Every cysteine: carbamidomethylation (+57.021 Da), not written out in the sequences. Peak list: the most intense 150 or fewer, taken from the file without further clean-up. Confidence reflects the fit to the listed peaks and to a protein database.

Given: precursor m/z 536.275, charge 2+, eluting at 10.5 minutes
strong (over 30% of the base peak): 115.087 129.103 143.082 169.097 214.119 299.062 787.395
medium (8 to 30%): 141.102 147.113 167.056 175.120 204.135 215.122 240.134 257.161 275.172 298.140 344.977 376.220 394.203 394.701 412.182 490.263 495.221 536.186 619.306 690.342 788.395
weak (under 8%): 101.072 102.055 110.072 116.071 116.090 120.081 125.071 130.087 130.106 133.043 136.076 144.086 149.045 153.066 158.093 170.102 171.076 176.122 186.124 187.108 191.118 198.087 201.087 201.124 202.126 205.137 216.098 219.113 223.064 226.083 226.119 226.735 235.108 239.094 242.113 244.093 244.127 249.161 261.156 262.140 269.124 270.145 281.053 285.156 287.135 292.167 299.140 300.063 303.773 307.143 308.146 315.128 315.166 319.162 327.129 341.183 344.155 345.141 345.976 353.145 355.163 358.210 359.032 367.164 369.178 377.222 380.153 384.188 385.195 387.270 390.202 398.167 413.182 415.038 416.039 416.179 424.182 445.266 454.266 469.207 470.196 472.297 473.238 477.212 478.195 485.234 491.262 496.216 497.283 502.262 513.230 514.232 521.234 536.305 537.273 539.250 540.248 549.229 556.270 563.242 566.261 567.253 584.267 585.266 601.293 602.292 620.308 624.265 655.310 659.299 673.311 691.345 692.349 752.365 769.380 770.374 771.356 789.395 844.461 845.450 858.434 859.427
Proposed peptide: AAAAPAENTAGK (99%)
Modifications: none | Calculated mass: 1070.5356 Da | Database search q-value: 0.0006 | Neutral mass: 1070.535 Da | Order taken from the database: none
Fragment matches: 102.055 immonium E, 115.087 a2, 116.090 a2 13C, 125.071 b2-H2O, 129.103 y1-H2O, 130.087 y1-NH3, 130.106 y1-H2O 13C, 141.102 internal AP-CO, 143.082 b2, 144.086 b2 13C, 147.113 y1, 169.097 internal AP, 170.102 internal AP 13C, 186.124 a3, 187.108 y2-NH3, 198.087 internal NT-H2O, 201.087 internal AE, 204.135 y2, 205.137 y2 13C, 214.119 b3, 215.122 b3 13C, 216.098 internal NT, 226.083 internal EN-H2O, 240.134 internal AAP, 244.093 internal EN, 257.161 y3-H2O, 269.124 internal NTA-H2O, 275.172 y3, 285.156 b4, 287.135 internal NTA, 298.140 internal PAE, 299.140 internal PAE 13C, 315.128 internal AEN, 327.129 internal ENT-H2O, 344.155 internal NTAG, 345.141 internal ENT, 358.210 y4-H2O, 369.178 internal APAE, 376.220 y4, 377.222 y4 13C, 394.203 y8^2, 394.701 y8^2 13C, 412.182 internal PAEN, 413.182 internal PAEN 13C, 416.179 internal AENT, 473.238 y5-NH3, 490.263 y5, 513.230 internal PAENT, 514.232 internal PAENT 13C, 584.267 internal PAENTA, 585.266 internal PAENTA 13C, 601.293 y6-H2O, 602.292 y6-H2O 13C, 619.306 y6, 620.308 y6 13C, 673.311 y7-NH3, 690.342 y7, 691.345 y7 13C, 692.349 y7 13C2, 769.380 y8-H2O, 770.374 y8-NH3, 787.395 y8, 788.395 y8 13C, 789.395 y8 13C2, 858.434 y9

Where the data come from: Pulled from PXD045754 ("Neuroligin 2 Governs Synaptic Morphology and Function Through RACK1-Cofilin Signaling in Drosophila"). Taxonomy: Drosophila melanogaster. The sample: extract: affinity pull-down. Digestion protease: trypsin. Which instrument and fragmentation? Q Exactive and HCD.